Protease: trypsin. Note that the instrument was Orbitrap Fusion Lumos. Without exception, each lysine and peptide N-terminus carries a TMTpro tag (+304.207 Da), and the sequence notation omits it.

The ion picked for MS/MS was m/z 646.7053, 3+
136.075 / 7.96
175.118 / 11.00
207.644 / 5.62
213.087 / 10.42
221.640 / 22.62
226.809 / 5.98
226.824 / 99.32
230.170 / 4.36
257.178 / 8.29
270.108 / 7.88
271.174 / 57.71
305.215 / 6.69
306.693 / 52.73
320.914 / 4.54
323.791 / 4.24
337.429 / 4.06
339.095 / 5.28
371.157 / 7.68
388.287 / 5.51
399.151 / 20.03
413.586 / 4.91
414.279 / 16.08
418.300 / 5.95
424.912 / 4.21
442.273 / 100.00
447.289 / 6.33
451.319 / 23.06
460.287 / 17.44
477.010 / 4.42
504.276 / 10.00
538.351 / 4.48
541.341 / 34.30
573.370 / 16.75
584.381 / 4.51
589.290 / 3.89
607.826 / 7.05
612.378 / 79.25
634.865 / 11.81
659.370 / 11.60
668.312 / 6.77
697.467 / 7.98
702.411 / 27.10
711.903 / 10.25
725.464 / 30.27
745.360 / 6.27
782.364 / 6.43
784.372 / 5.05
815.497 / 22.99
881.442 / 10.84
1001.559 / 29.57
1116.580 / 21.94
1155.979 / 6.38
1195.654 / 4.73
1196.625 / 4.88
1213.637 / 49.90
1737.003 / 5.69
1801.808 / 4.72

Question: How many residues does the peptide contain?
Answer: The peptide has 15 residues.

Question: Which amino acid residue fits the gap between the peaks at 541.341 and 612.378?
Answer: The interval measures 71.037 and matches alanine (A), residue mass 71.037.

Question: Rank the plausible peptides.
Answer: {"HVAIPDGELEITAIR": 0.99}

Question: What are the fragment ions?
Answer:
- 175.118: y1
- 213.087: int PD
- 221.640: b1++
- 270.108: int PDG
- 271.174: b2++
- 305.215: intact tag
- 306.693: b3++
- 399.151: int PDGE
- 414.279: a1
- 442.273: b1
- 460.287: y4
- 541.341: b2
- 573.370: y5
- 584.381: a3
- 612.378: b3
- 697.467: a4
- 702.411: y6
- 725.464: b4
- 815.497: y7
- 1001.559: y9
- 1116.580: y10
- 1196.625: y11-NH3
- 1213.637: y11

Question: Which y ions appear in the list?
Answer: y1, y4, y5, y6, y7, y9, y10 and y11.

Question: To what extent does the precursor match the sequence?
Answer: The calculated m/z equals 646.7042; accordingly, the error equals +1.8 ppm.

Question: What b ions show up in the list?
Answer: b1, b2, b3 and b4.